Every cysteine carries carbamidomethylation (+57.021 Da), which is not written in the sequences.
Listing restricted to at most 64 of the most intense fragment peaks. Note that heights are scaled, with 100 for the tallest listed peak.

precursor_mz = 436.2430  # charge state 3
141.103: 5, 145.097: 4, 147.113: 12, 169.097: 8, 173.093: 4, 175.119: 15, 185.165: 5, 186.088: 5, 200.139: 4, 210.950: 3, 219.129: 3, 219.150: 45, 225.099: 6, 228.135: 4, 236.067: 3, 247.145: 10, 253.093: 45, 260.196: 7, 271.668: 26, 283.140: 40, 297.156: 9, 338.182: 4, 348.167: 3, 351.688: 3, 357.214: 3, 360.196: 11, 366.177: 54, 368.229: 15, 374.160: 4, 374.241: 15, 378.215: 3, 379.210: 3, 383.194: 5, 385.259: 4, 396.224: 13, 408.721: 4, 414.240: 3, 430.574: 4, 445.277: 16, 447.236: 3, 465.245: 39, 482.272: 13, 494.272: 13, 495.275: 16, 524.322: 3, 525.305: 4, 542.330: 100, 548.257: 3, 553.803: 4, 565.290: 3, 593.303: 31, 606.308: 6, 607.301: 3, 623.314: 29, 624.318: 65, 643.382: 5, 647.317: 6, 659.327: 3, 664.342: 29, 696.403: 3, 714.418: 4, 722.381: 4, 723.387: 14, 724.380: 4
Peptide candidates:
* DHLVQATPANLK (prob. 99%)
Modifications: none
Calculated monoisotopic mass: 1305.7041 Da
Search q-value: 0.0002
Neutral mass: 1305.707 Da
Peak annotations: {"y1": 147.113, "y2": 260.196, "y3": 374.241, "y4": 445.277, "y5": 542.330, "y5 2+": 271.668, "y6": 643.382, "y7": 714.418, "b2": 253.093, "b3": 366.177, "b4": 465.245, "b5": 593.303, "b5 2+": 297.156, "b6": 664.342, "b7 2+": 383.194, "y3-NH3": 357.214, "y5-NH3": 525.305, "y7-H2O": 696.403, "b3-H2O": 348.167, "b4-H2O": 447.236, "b6-NH3": 647.317, "a2": 225.099, "a3": 338.182, "int. PA-CO": 141.103, "int. AT-CO": 145.097, "int. PA": 169.097, "int. AT": 173.093, "int. AN": 186.088, "int. VQ-CO": 200.139, "int. VQ": 228.135, "int. PAN": 283.140, "int. PANL": 396.224}

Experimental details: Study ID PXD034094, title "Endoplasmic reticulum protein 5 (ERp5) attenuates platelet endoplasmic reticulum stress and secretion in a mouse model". organism=Mus musculus. Experimental condition: genotype: wild type; material: platelet releasate; treatment: thrombin 0.5 U/ml; time: 5 min; sex: male. Protease for the digest: trypsin. MS/MS on Q Exactive HF, fragmentation by HCD.